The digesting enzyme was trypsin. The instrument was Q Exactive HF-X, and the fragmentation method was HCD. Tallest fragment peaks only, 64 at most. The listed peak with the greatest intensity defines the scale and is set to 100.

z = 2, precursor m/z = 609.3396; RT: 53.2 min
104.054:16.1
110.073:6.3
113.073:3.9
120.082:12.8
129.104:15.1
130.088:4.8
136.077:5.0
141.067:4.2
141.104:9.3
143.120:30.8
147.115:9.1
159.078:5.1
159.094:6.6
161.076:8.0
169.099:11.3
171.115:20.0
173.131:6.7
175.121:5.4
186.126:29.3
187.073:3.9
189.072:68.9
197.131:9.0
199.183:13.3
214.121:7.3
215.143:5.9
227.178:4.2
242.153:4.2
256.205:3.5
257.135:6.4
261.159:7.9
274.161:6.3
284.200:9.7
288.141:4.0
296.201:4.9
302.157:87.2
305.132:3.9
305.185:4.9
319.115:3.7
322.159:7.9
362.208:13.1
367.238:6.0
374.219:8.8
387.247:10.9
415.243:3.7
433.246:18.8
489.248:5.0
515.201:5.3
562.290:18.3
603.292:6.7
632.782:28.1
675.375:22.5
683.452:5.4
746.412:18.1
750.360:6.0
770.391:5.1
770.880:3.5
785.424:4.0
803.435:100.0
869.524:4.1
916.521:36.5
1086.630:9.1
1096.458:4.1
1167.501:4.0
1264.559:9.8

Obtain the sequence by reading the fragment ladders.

The neutral mass is 1216.665 Da for the 2+ precursor at m/z 609.3396.

y-ion series, C-terminus onward, starting at 19.018 (water plus a proton):
y1 147.115: +128.097 = K
y3 305.185: +158.070 = a gap consistent with A + S, or G + T
y4 362.208: +57.023 = G
y5 433.246: +71.038 = A
y6 562.290: +129.044 = E
y7 675.375: +113.085 = L/I
y8 746.412: +71.037 = A
y9 803.435: +57.023 = G
y10 916.521: +113.086 = L/I
y12 1086.630: +170.109 = a gap consistent with A + V, or G + L/I
Final y -> MH+: 131.04 = M

b ions: N-terminus first, starting mass one proton (1.007):
b2 189.072: +188.065 = a gap consistent with G + M, or S + T
b3 302.157: +113.085 = L/I
b4 415.243: +113.086 = L/I

The complement of y 1086.630 lies 57.02 from b 189.072: G

So far the sequence reads MGLLGALEAG{158.070}K, with masses in place of the unread parts. Each L may be isoleucine.

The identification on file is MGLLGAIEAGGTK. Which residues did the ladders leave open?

GT weighs 158.069, for the gap of 158.070.
Its calculated mass is 1216.649 Da, and the precursor gives 1216.665.

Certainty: confident, 99%
Assignments: 104.054 Imm-M; 129.104 y1-H2O; 130.088 y1-NH3; 141.067 int(GT-H2O); 143.120 int(GL-CO); 147.115 y1; 159.078 int(GT); 161.076 a2; 171.115 int(GL); 189.072 b2; 199.183 int(LL-CO); 227.178 int(LL); 242.153 int(LGA); 274.161 a3; 284.200 int(GLL); 302.157 b3; 305.185 y3; 362.208 y4; 387.247 a4; 415.243 b4; 433.246 y5; 562.290 y6; 675.375 y7; 746.412 y8; 803.435 y9; 916.521 y10; 1086.630 y12